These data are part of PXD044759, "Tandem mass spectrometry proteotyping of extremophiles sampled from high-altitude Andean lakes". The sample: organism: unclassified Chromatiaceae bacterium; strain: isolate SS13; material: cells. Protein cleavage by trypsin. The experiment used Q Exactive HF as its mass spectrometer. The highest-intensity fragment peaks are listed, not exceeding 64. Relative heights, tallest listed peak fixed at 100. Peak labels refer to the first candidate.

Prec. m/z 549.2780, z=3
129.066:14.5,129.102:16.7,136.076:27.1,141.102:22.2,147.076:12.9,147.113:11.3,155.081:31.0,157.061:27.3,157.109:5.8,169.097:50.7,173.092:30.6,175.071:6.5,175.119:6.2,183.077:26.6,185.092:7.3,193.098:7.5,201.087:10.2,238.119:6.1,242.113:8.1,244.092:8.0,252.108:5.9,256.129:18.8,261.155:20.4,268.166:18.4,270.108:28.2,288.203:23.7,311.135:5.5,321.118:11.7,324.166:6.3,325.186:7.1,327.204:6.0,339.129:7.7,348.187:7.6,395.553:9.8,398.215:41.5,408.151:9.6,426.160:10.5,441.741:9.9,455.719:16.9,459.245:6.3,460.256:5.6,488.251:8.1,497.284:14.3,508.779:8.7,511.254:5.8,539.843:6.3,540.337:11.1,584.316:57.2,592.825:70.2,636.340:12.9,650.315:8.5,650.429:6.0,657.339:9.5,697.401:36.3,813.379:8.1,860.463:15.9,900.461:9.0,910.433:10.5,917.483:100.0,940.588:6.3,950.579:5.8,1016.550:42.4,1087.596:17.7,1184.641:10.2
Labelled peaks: 147.113 -> y1 | 261.155 -> y2 | 398.215 -> y3 | 497.284 -> y4 | 584.316 -> y5 | 697.401 -> y6 | 860.463 -> y7 | 917.483 -> y8 | 459.245 -> y8^2+ | 1016.550 -> y9 | 508.779 -> y9^2+ | 1087.596 -> y10 | 1184.641 -> y11 | 592.825 -> y11^2+ | 636.340 -> y12^2+ | 201.087 -> b2 | 129.102 -> y1-18 | 900.461 -> y8-17 | 183.077 -> b2-18 | 270.108 -> b3-18 | 173.092 -> a2 | 141.102 -> internal-PA-28 | 147.076 -> internal-SS-28 | 157.061 -> internal-SS-18 | 169.097 -> internal-PA | 175.071 -> internal-SS | 185.092 -> internal-SP | 238.119 -> internal-SPA-18 | 252.108 -> internal-HN | 256.129 -> internal-SPA | 268.166 -> internal-PAV | 324.166 -> internal-SVH | 325.186 -> internal-PAVG | 488.251 -> internal-PAVGY | 136.076 -> immonium Y
Likeliest peptide: EASSSPAVGYLSVHNK
Conf.: 99%
Chemical formula: C71H112N20O25 | Monoisotopic mass: 1644.8107 Da | Explained intensity: 74% | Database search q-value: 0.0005 | Precursor neutral mass: 1644.812 Da | Residues the ladder does not order: E1-A2